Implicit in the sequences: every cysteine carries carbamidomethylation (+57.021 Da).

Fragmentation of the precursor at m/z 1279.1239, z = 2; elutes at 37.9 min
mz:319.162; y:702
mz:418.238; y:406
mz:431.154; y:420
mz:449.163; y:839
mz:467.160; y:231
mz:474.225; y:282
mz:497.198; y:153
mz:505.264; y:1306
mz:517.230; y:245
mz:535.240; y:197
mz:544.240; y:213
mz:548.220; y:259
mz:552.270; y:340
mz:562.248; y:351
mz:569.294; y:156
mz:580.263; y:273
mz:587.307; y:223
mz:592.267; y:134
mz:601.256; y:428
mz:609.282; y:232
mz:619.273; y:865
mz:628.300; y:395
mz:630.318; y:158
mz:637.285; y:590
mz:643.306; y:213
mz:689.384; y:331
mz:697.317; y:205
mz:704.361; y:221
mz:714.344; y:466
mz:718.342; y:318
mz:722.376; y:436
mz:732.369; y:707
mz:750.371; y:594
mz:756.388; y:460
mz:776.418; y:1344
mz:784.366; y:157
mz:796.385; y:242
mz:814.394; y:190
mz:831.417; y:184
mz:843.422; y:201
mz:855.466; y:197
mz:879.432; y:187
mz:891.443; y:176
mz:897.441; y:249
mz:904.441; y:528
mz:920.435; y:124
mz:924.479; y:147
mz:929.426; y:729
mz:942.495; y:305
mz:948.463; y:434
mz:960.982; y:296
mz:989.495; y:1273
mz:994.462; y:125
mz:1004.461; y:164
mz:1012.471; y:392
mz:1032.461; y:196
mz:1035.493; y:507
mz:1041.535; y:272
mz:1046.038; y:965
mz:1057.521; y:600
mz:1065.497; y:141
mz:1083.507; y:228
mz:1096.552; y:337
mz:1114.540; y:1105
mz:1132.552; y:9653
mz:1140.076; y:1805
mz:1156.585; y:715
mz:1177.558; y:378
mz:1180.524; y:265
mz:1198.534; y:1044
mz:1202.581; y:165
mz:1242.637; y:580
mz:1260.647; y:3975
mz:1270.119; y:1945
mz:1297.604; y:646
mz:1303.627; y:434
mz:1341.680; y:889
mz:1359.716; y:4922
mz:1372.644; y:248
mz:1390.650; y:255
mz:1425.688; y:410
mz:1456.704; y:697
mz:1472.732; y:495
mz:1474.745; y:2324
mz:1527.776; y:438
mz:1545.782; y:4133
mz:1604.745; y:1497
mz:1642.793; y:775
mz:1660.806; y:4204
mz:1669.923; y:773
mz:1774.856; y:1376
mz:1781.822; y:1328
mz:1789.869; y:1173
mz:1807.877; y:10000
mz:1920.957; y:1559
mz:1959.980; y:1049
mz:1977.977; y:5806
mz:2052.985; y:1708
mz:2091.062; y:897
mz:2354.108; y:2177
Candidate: YDSTLGIFDADVKPSGDSALSVDGK
Posterior probability: 0.99
Other possibilities: none
Mods: none
Explained intensity: 82%
Observed mass: 2556.233 Da
Assigned peaks:
319.162 → y3
449.163 → b4-H2O
505.264 → y5
552.270 → a5
562.248 → b5-H2O
580.263 → b5
619.273 → b6-H2O
637.285 → b6
689.384 → y7
722.376 → a7
750.371 → b7
776.418 → y8
796.385 → b15-H2O^2+
879.432 → b8-H2O
891.443 → y9
897.441 → b8
904.441 → y18^2+
948.463 → y10
960.982 → y19^2+
989.495 → y20^2+
994.462 → b9-H2O
1012.471 → b9
1035.493 → y11
1046.038 → y21^2+
1065.497 → b10-H2O
1083.507 → b10
1096.552 → y22^2+
1114.540 → y12-H2O
1132.552 → y12
1140.076 → y23^2+
1177.558 → b23^2+
1180.524 → b11-H2O
1198.534 → b11
1242.637 → y13-H2O
1260.647 → y13
1270.119 → precursor-H2O^2+
1297.604 → b12
1359.716 → y14
1425.688 → b13
1474.745 → y15
1527.776 → y16-H2O
1545.782 → y16
1642.793 → y17-H2O
1660.806 → y17
1781.822 → b17
1789.869 → y18-H2O
1807.877 → y18
1920.957 → y19
1959.980 → y20-H2O
1977.977 → y20
2052.985 → b20
2091.062 → y21
2354.108 → b23

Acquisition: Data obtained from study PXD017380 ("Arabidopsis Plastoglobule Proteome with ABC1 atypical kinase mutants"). Sample from Arabidopsis thaliana. The sample: strain: Col-0; time: 2.5 weeks growth; medium: soil, 16 hour photoperiod. Proteins were subjected to digestion with trypsin. Measurements were performed with Q Exactive as the instrument.